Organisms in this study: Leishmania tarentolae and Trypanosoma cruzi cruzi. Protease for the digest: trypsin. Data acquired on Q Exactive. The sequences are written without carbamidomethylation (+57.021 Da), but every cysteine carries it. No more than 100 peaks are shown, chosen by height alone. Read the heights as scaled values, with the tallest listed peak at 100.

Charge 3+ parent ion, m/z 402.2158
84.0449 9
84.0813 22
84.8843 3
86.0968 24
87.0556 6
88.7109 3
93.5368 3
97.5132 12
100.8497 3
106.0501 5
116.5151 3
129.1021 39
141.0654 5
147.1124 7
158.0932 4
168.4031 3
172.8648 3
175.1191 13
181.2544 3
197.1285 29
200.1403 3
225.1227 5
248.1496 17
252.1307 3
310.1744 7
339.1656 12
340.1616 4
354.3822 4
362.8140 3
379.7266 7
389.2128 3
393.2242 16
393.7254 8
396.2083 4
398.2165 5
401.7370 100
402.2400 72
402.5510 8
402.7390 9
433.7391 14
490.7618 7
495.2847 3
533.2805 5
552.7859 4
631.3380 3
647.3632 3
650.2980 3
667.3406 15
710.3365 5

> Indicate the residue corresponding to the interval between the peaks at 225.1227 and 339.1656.
The match is asparagine (N): gap 114.0429, residue mass 114.0429.

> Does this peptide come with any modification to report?
Reportable modification: yes; cyclisation to pyroglutamate on the N-terminus.

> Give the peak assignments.
147.1124 is y1 +K, 310.1744 is y2 +Y, 495.2847 is y4 +GK, 248.1496 is y4^2, 667.3406 is y6 +GD, 398.2165 is y7^2 +K, 433.7391 is y8^2 +A, 490.7618 is y9^2 +N, 225.1227 is b2 +(pyro)-QL, 339.1656 is b3 +N, 710.3365 is b7, 129.1021 is y1-H2O, 389.2128 is y7-H2O^2, 84.0449 is a1, 197.1285 is a2, 396.2083 is parent-H2O^3, 200.1403 is internal AK, 84.0813 is immonium K-NH3, 86.0968 is immonium L/I, 87.0556 is immonium N

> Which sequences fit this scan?
(pyro)-QLNAKGDGKYK
How sure: almost certain

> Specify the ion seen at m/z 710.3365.
At m/z 710.3365 the ion is b7, which denotes the first 7 residues (QLNAKGD), charge 1+.

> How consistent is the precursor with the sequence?
Theoretical m/z 402.2155; mass error +0.6 ppm.

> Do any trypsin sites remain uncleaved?
The number of missed sites is 2: after K5 and K9.

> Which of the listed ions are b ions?
b2, b3 and b7.